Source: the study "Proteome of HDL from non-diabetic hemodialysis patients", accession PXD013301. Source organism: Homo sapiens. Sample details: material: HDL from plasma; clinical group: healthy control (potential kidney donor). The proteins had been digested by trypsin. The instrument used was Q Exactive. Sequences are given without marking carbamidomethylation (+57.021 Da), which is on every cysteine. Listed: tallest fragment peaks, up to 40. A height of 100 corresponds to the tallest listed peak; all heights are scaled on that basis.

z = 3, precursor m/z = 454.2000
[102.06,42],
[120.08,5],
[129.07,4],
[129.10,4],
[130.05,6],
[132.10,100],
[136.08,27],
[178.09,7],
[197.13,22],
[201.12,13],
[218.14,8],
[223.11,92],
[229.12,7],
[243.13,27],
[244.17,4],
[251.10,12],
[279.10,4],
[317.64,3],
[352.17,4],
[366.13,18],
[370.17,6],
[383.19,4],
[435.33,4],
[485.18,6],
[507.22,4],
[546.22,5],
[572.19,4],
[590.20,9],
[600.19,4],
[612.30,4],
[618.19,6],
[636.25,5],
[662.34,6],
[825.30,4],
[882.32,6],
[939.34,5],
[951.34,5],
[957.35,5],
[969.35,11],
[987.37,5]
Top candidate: SYDLDPGAGSLEI with an aluminium ion in place of three protons (+23.958 Da) (unlocalised)
Posterior probability: 40%
Precursor neutral mass: 1359.578 Da
Peak assignments: 132.10 -> y1, 251.10 -> b2, 366.13 -> b3, 987.37 -> b10, 243.13 -> y2-H2O, 600.19 -> b5-H2O, 825.30 -> b8-H2O, 882.32 -> b9-H2O, 969.35 -> b10-H2O, 223.11 -> a2, 129.07 -> int. GA, 201.12 -> int. SL, 229.12 -> int. DL, 279.10 -> int. YD, 370.17 -> int. PGAGS, 102.06 -> imm(E), 136.08 -> imm(Y)